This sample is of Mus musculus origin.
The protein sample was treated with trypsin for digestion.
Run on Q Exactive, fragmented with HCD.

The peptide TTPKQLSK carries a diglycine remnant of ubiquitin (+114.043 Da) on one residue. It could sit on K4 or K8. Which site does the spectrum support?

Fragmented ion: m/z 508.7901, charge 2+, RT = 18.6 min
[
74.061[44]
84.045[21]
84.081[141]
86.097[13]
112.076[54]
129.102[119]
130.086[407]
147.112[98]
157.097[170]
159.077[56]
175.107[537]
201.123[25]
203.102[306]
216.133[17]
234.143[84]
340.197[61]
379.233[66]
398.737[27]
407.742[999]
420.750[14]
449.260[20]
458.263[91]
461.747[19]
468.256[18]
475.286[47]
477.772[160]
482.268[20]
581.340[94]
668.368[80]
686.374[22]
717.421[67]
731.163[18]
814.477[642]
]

Placement on K4 fits y1 at 147.112, y2 at 234.143 and y4 at 475.286; placement on K8 does not. K4 carries the modification: TTPK[GG]QLSK.

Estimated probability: 99%
Fragment annotation: {"a1": 74.061, "imm(Q-NH3)": 84.045, "imm(K-NH3)": 84.081, "imm(L/I)": 86.097, "y1-H2O": 129.102, "y1-NH3": 130.086, "y1": 147.112, "a2": 175.107, "internal LS": 201.123, "b2": 203.102, "y2-H2O": 216.133, "y2": 234.143, "internal PK[GG]": 340.197, "y6-H2O^2": 398.737, "y6^2": 407.742, "y7-H2O^2": 449.260, "y7^2": 458.263, "internal PK[GG]Q": 468.256, "y4": 475.286, "internal PK[GG]QL": 581.340, "internal PK[GG]QLS": 668.368, "y5": 717.421, "y6": 814.477}